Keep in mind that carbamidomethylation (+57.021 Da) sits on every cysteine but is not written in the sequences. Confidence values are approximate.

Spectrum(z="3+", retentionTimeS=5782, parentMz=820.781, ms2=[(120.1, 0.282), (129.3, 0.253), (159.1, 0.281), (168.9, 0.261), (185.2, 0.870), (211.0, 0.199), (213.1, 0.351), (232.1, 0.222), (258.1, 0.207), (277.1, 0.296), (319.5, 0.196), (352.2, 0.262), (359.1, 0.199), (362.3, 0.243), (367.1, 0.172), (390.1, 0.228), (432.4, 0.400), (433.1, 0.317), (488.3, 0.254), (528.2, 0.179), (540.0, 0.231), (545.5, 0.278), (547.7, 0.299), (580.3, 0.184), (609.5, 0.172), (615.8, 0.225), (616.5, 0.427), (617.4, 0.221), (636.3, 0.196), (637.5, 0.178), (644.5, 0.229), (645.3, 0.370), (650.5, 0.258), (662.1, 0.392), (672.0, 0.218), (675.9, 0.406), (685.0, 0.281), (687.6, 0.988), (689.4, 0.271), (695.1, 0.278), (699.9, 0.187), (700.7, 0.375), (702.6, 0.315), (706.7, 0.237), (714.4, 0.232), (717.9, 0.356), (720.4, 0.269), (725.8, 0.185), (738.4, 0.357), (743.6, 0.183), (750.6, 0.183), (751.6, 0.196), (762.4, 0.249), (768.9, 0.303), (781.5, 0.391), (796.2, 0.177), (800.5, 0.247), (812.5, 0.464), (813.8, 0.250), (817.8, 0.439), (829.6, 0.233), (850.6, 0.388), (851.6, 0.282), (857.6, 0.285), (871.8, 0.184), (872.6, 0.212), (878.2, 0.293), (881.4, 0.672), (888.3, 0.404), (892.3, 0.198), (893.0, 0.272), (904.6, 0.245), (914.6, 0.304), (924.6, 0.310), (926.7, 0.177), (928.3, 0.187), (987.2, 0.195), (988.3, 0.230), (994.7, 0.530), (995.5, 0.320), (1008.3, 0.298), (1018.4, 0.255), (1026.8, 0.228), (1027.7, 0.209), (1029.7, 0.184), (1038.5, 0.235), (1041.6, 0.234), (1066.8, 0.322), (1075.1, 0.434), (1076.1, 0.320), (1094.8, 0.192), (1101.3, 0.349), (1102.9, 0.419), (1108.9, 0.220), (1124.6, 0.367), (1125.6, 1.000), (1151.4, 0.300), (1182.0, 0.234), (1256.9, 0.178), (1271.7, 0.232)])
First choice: VIPVNDRGEIIFEQYAALLSGR [99%]
Modified residues: none | Elemental formula: C111H178N30O33 | Theoretical neutral mass: 2459.3173 Da | Explained intensity: 18% | Bonds covered: 9 of 21 | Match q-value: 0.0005 | Order taken from the database: V1-I2, N5-Q14, L19-S20, G21-R22
Ion assignments:
* 120.1 = immonium F
* 185.2 = a2
* 213.1 = b2
* 232.1 = y2
* 432.4 = y4
* 545.5 = y5
* 616.5 = y6
* 617.4 = y6 isotope
* 687.6 = y7
* 717.9 = y19 3+
* 850.6 = y8
* 1026.8 = y18 2+
* 1124.6 = y20 2+

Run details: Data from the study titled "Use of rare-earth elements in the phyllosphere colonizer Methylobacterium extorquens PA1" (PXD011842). Species of origin: Methylorubrum extorquens PA1. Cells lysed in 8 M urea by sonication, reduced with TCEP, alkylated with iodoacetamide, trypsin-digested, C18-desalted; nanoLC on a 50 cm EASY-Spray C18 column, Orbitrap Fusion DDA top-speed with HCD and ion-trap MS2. The sample: strain: PA1; material: bacterial cells. Proteins were subjected to digestion with trypsin. Run on Orbitrap Fusion, fragmented with HCD. Expect fragment mass errors of up to 0.5 m/z.